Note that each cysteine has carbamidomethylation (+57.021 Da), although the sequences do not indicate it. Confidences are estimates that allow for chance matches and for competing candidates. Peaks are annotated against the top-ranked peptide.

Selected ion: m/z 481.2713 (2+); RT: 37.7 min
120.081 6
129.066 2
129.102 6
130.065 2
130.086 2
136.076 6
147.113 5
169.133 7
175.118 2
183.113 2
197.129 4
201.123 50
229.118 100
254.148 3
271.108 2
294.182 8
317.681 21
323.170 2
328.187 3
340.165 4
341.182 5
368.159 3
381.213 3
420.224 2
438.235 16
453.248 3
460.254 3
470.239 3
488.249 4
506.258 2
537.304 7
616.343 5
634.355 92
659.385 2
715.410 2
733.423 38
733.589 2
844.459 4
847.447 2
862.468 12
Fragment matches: 120.081 = imm(F), 129.102 = y1-H2O, 130.086 = y1-NH3, 147.113 = y1, 169.133 = internal VP-CO, 197.129 = internal VP, 201.123 = a2, 229.118 = b2, 254.148 = internal PVG, 294.182 = y2, 317.681 = y6²⁺, 328.187 = b3, 341.182 = internal PVGS, 381.213 = y3, 420.224 = y4-H2O, 438.235 = y4, 488.249 = internal PVGSF, 537.304 = y5, 616.343 = y6-H2O, 634.355 = y6, 715.410 = y7-H2O, 733.423 = y7, 844.459 = y8-H2O, 862.468 = y8
Interpretation: VEVPVGSFK [99%]
Chemical formula: C45H72N10O13 | Calculated mass: 960.5280 Da | Precursor error: +0.0 ppm | Explained intensity: 91% | Backbone bonds with an ion: 8 of 8 | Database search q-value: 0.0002 | Taxon: Mus musculus

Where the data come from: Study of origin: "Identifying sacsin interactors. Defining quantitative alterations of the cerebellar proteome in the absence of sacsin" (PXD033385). Species listed for the study: Homo sapiens and Mus musculus. Sample details: strain: C57BL/6; material: cerebellum; genotype: wild type; extract: whole tissue lysate (8 M urea); method: Orbitrap Exploris 480. Peptides were generated by digestion with trypsin. Fragmentation by HCD.